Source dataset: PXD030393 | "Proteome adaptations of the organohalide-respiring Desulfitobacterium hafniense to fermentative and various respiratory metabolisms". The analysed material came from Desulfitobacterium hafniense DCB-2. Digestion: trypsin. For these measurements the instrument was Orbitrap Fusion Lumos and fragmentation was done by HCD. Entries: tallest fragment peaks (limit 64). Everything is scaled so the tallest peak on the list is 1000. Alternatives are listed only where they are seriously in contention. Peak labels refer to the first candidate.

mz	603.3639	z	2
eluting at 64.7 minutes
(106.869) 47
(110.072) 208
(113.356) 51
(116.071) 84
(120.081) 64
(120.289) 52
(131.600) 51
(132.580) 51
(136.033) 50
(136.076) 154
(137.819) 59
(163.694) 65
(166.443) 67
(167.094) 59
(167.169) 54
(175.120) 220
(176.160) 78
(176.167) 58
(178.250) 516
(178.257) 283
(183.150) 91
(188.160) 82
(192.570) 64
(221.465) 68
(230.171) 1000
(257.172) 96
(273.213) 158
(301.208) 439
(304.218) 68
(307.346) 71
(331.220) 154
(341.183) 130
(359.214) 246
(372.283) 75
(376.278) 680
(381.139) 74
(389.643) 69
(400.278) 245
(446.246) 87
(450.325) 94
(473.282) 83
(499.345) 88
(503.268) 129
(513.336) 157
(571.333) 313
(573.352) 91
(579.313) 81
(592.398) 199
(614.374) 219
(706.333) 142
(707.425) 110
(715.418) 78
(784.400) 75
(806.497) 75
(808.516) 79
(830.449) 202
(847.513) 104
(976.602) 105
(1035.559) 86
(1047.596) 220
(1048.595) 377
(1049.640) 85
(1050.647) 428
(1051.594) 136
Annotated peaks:
mz,ion
230.171,cleaved tag
331.220,a1
359.214,b1
376.278,y1
446.246,b2
503.268,b3
715.418,b5
830.449,b6
847.513,y6
First choice: [TMT6plex]-ESGVIDK[TMT6plex] [85%]
PTMs: a TMT 6/10/11-plex tag on the N-terminus and a TMT 6/10/11-plex tag on K7
Molecular formula: C47[13C]8H94N10[15N]2O17
Calculated monoisotopic mass: 1204.7069 Da
Precursor mass error: +5.3 ppm
Explained intensity: 27%
Bond coverage: 5 of 6
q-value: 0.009
Measured neutral mass: 1204.713 Da
Order not fixed by the main ion series: V4-I5